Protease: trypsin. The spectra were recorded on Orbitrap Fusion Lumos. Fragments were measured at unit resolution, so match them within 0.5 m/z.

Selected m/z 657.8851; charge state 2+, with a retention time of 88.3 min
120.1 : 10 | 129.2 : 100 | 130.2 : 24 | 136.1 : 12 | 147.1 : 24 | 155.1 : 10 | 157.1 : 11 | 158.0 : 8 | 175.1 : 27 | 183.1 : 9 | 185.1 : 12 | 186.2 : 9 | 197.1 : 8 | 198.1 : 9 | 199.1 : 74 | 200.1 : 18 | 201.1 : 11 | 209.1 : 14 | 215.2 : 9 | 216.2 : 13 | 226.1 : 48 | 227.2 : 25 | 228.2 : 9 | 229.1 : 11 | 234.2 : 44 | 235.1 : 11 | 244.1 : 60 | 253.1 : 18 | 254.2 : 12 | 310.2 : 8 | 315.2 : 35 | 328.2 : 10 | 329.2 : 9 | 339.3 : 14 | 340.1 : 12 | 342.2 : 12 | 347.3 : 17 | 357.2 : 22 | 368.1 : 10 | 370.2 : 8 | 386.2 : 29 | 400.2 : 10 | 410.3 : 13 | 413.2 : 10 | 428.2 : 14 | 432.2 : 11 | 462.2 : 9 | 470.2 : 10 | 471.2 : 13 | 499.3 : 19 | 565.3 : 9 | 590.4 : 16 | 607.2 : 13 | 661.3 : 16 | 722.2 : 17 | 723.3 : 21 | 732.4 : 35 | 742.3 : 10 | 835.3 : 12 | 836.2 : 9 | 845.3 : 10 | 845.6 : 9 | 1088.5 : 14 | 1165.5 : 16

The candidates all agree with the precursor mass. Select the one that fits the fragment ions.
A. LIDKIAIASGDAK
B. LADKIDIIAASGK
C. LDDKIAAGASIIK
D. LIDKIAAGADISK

Option D, LIDKIAAGADISK. Count the b and y ions that match: 8 for A, 5 for B, 4 for C and 12 for D.

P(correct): 0.99
Labelled peaks: y(1)-H2O = 129.2 | y(1) = 147.1 | a(2) = 199.1 | b(2) = 227.2 | y(2) = 234.2 | b(3) = 342.2 | y(3) = 347.3 | y(4) = 462.2 | b(4) = 470.2 | b(5)-H2O = 565.3 | y(6) = 590.4 | y(7) = 661.3 | y(8) = 732.4 | y(11) = 1088.5